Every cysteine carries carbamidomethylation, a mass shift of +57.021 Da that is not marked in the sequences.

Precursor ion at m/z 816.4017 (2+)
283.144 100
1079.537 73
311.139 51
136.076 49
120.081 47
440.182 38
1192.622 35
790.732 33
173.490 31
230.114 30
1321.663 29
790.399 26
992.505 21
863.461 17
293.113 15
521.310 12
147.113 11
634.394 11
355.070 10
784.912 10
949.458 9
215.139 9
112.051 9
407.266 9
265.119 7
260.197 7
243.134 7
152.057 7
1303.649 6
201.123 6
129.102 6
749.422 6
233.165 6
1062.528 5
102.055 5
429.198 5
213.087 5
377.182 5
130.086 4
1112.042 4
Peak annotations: 147.113 [y1]; 260.197 [y2]; 407.266 [y3]; 521.310 [y4]; 634.394 [y5]; 749.422 [y6]; 863.461 [y7]; 992.505 [y8]; 1079.537 [y9]; 1192.622 [y10]; 1321.663 [y11]; 311.139 [b2]; 440.182 [b3]; 129.102 [y1-H2O]; 130.086 [y1-NH3]; 1303.649 [y11-H2O]; 283.144 [a2]; 201.123 [int LS]; 215.139 [int EL-CO]; 243.134 [int EL]; 265.119 [int YE-CO]; 293.113 [int YE]; 102.055 [E immonium]; 120.081 [F immonium]; 136.076 [Y immonium]
Candidate peptides:
#1 FYELSENDLNFIK, probability 99%
Mods: none
Calculated monoisotopic mass: 1630.7879 Da
Mass error: +0.6 ppm
Matched intensity: 75%
Bond coverage: 11 of 12
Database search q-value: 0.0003
Protein match: Elongation factor 2 (EEF2, P13639)
Observed mass: 1630.789 Da
Peptide ends: one end was not made by the enzyme
Residues the ladder does not order: F1-Y2

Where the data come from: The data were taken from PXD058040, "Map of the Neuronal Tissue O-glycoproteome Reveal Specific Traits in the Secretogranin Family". The sample derives from Homo sapiens. Recorded for this sample: strain: SH-SY5Y; material: conditioned culture medium (secretome); genotype: wild type; medium: serum-free RPMI. Digestion protease: trypsin. Measured on Orbitrap Fusion (HCD).